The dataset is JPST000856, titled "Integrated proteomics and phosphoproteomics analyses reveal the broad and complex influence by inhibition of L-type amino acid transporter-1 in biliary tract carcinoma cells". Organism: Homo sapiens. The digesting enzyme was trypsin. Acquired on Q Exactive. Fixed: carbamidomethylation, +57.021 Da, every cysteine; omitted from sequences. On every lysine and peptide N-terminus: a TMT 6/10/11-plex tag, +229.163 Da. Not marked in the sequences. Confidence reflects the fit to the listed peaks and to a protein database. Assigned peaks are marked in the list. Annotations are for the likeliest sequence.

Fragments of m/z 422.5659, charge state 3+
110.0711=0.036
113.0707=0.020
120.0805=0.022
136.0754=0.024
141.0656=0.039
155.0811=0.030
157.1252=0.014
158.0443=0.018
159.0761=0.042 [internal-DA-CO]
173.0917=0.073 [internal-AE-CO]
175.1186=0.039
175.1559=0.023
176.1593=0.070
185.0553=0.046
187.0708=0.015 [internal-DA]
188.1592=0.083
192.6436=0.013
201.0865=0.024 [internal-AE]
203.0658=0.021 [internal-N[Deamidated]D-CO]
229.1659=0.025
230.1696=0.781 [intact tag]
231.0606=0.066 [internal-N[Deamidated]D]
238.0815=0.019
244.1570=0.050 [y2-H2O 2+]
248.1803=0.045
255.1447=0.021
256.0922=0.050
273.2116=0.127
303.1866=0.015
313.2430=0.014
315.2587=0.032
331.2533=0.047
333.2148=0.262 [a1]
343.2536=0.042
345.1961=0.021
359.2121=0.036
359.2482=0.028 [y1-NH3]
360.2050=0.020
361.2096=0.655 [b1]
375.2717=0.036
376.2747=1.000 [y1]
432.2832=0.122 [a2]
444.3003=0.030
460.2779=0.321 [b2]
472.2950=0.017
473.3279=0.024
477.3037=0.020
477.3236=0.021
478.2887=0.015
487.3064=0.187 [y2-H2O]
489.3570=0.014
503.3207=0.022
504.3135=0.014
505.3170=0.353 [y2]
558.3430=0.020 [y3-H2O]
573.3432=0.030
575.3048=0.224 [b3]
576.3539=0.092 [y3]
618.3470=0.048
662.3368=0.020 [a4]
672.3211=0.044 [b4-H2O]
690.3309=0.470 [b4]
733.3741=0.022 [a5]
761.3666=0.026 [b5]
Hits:
- MVN[Deamidated]DAEK (firm, 99%)
Modified residues: deamidation on N3; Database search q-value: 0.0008; Protein: Endoplasmic reticulum chaperone BiP (HSPA5, P11021); Organism: Homo sapiens; Order taken from the database: none